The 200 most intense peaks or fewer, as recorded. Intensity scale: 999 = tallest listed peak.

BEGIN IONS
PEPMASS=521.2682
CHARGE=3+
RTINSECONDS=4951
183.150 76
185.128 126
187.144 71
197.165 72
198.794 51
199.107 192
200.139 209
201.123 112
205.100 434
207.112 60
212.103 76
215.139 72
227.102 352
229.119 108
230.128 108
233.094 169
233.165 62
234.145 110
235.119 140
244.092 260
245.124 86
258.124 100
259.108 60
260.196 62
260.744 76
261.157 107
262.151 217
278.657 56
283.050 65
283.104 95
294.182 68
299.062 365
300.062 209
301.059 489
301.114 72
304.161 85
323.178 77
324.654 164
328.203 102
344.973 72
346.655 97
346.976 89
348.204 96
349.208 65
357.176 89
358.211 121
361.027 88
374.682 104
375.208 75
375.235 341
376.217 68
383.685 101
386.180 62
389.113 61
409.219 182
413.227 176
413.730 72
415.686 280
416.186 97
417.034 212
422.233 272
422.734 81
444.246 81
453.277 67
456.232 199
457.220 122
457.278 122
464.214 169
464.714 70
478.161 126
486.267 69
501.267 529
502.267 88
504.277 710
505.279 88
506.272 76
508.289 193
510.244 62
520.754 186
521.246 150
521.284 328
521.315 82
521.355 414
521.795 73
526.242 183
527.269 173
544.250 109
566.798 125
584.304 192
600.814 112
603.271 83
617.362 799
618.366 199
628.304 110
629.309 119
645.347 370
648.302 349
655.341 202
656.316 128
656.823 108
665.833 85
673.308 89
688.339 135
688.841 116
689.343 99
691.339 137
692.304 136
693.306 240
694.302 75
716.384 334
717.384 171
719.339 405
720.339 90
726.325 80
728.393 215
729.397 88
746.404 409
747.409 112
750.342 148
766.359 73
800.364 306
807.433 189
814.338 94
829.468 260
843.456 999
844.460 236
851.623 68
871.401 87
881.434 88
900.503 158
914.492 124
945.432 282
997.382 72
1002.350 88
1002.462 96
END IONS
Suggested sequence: KIDSGM[Oxidation]APEIEISR
ID confidence: 99%
Mods: oxidation on M6 | Theoretical neutral mass: 1560.7818 Da | Precursor error: +0.6 ppm | Share of listed intensity explained: 37% | Cleavages seen: 9 of 13 | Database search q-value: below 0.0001 | Order not shown by the fragments: K1-S4, S13-R14
Assigned peaks:
- 245.124: y2-NH3
- 262.151: y2
- 324.654: b6^2
- 358.211: y3-NH3
- 375.235: y3
- 413.227: y7-H2O^2
- 413.730: y7-H2O^2 iso1
- 422.233: y7^2
- 422.734: y7^2 iso1
- 444.246: b4
- 464.214: b9-H2O^2
- 464.714: b9-H2O^2 iso1
- 486.267: y4-H2O
- 501.267: b5
- 502.267: b5 iso1
- 504.277: y4
- 505.279: y4 iso1
- 584.304: b6-CH4SO
- 617.362: y5
- 618.366: y5 iso1
- 648.302: b6
- 655.341: b7-CH4SO
- 691.339: a7
- 719.339: b7
- 720.339: b7 iso1
- 728.393: y6-H2O
- 729.397: y6-H2O iso1
- 746.404: y6
- 747.409: y6 iso1
- 843.456: y7
- 844.460: y7 iso1
- 881.434: b9-CH4SO
- 914.492: y8
- 945.432: b9
Another precursor seems to contribute: TMEGNEALAHVAYR (3+, m/z 521.25): b2 233.094, y3 409.219, y4 508.289, y5 645.347, y6 716.384, y7 829.468, y8 900.503

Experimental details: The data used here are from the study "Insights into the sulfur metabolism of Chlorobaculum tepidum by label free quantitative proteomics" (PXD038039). The sample under study is from Chlorobaculum tepidum TLS. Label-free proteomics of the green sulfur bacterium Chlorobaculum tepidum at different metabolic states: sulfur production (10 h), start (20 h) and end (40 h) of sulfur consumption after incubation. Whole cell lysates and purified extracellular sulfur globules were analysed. Peptides were produced with trypsin as the protease. Fragmentation: HCD.